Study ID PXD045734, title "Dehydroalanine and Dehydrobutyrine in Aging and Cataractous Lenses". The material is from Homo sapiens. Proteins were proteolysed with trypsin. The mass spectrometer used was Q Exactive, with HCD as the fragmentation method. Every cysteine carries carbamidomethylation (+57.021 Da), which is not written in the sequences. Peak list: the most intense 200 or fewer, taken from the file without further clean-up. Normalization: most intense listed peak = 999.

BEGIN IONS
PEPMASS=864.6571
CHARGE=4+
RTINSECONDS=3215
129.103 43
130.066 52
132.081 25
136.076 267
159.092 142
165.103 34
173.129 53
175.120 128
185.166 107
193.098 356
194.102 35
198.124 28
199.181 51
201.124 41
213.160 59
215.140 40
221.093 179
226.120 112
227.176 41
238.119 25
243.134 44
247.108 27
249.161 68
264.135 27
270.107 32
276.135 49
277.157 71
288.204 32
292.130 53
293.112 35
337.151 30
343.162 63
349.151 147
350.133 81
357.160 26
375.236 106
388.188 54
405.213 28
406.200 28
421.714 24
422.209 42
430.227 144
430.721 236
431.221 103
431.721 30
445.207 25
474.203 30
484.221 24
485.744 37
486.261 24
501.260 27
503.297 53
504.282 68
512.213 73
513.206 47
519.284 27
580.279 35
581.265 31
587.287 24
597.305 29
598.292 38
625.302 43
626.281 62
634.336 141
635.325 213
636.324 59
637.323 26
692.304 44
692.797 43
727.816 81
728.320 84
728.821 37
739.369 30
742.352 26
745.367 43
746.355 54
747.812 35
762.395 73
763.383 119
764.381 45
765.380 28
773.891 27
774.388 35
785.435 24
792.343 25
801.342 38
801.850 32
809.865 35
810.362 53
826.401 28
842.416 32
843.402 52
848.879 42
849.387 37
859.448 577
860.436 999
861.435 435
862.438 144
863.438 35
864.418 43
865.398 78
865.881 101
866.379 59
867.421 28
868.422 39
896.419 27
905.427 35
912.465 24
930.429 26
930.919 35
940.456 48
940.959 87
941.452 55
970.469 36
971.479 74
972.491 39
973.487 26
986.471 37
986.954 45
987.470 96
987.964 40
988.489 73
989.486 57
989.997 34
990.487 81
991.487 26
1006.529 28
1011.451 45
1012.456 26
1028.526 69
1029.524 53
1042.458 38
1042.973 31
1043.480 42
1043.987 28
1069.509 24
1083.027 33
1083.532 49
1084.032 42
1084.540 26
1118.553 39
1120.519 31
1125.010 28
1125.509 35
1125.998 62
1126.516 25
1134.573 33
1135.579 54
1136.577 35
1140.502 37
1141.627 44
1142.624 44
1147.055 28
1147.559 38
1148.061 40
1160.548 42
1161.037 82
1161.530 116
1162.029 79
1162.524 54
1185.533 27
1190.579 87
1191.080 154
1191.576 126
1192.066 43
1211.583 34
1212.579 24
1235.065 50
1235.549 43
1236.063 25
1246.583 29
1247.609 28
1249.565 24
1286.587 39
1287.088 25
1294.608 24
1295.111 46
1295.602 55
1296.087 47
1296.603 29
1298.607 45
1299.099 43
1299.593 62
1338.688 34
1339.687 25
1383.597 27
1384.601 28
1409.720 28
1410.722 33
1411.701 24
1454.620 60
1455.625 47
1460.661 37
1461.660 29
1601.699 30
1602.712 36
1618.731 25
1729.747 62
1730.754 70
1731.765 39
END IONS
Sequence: GYQYLLEPGDFRHWN[Deamidated]EWGAFQPQMQ[Deamidated]SLR 0.65; else GYQYLLEPGDFRHWN[Deamidated]EWGAFQPQ[Deamidated]MQSLR 0.20
Observed mass: 3454.599 Da
Matched peaks, assuming the first:
136.076,Y immonium
159.092,W immonium
173.129,int SL-CO
175.120,y1
193.098,a2
194.102,a2+i
198.124,int QP-CO
199.181,int LL-CO
201.124,int SL
215.140,int LE-CO
221.093,b2
226.120,int QP
227.176,int LL
243.134,int LE
249.161,int YL-CO
264.135,int YQ-CO
276.135,int FQ
277.157,int YL
288.204,y2
292.130,int YQ
349.151,b3
357.160,int PQM
375.236,y3
405.213,int QYL
421.714,y7-H2O^2
422.209,y7-NH3^2
430.721,y7^2
431.221,y7^2+i
431.721,y7^2+2i
484.221,a4
485.744,y8-H2O^2
486.261,y4-H2O
504.282,y4
512.213,b4
519.284,int YLLE
597.305,a5
625.302,b5
635.325,y5
636.324,y5+i
637.323,y5+2i
745.367,y6-H2O
746.355,y6-NH3
763.383,y6
764.381,y6+i
765.380,y6+2i
842.416,y7-H2O
843.402,y7-NH3
860.436,y7
861.435,y7+i
862.438,y7+2i
863.438,y7+3i
867.421,b7
930.429,b15-H2O^2
930.919,b15-NH3^2
970.469,y8-H2O
971.479,y8-NH3
972.491,y8-NH3+i
973.487,y8-NH3+2i
988.489,y8
989.486,y8+i
1118.553,y9-NH3
1135.579,y9
1136.577,y9+i
1160.548,y18^2
1161.037,b19^2
1161.530,b19^2+i
1162.029,b19^2+2i
1162.524,b19^2+3i
1246.583,y20^2
1286.587,y21-NH3^2
1287.088,y21-NH3^2+i
1295.111,y21^2
1295.602,y21^2+i
1298.607,b21^2
1299.099,b21^2+i
1299.593,b21^2+2i